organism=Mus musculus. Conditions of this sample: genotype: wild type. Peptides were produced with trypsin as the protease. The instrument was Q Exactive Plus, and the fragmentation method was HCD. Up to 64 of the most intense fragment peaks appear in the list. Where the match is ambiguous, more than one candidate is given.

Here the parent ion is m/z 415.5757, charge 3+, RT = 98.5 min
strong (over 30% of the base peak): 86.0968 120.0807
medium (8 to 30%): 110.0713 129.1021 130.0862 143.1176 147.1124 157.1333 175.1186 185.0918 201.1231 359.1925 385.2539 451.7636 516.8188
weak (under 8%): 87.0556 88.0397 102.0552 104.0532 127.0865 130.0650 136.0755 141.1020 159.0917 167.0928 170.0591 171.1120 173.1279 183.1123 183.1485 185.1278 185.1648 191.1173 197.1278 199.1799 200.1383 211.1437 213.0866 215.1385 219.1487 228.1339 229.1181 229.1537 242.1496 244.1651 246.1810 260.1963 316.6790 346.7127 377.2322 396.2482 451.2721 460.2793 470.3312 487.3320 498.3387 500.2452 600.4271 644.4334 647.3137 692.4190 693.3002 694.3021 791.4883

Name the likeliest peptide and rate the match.
DPLQVH[+57.0215]LPLR - 0.90

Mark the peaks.
86.10 → imm. L/I
88.04 → a1
110.07 → imm. H
175.12 → y1
183.15 → PL-CO internal
185.09 → a2
200.14 → QV-CO internal
211.14 → PL internal
213.09 → b2
228.13 → QV internal
242.15 → LQ internal
346.71 → y5 2+
377.23 → y9 3+
385.25 → y3
396.25 → y6 2+
451.76 → y7-NH3 2+
460.28 → y7 2+
498.34 → y4
516.82 → y8 2+
692.42 → y5
791.49 → y6